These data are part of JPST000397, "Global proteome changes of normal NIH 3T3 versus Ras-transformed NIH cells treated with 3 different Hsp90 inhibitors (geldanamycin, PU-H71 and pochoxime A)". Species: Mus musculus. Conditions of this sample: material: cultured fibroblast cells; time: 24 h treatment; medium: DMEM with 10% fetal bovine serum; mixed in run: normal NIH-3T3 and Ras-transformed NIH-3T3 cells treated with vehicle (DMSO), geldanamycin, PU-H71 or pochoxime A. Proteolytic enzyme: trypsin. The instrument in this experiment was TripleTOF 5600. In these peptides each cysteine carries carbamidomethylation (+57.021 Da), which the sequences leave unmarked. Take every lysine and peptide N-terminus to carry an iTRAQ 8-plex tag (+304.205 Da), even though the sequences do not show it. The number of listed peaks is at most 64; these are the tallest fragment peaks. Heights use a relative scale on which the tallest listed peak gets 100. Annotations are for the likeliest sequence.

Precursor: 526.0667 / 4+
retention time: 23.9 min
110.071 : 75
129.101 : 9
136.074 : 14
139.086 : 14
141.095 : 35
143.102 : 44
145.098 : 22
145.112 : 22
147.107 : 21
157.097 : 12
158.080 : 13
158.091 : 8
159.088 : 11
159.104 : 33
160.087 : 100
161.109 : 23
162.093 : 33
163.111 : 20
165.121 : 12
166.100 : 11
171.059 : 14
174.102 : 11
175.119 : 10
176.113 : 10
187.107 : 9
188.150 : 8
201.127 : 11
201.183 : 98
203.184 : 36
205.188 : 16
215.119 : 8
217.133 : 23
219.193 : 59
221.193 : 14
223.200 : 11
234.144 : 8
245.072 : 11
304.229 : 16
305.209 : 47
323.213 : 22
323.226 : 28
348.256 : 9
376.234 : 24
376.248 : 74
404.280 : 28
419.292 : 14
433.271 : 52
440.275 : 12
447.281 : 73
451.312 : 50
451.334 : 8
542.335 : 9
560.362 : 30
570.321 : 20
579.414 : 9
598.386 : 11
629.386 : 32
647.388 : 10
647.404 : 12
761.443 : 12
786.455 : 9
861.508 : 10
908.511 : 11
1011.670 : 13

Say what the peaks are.
451.312 y1
376.248 b1
447.281 b2
560.362 b3
647.404 b4
861.508 b6
629.386 b4-H2O
348.256 a1
419.292 a2
305.209 cleaved tag

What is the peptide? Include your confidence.
AALSVDEVEKK
Confidence: 0.98
Runners-up: none in contention

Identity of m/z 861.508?
The peak at m/z 861.508 comes from b6, that is, the first 6 residues (AALSVD), charge 1+.

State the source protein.
Eukaryotic translation initiation factor 4 gamma 1 (Eif4g1, Q6NZJ6), residues 1235 to 1245.

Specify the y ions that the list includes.
y1.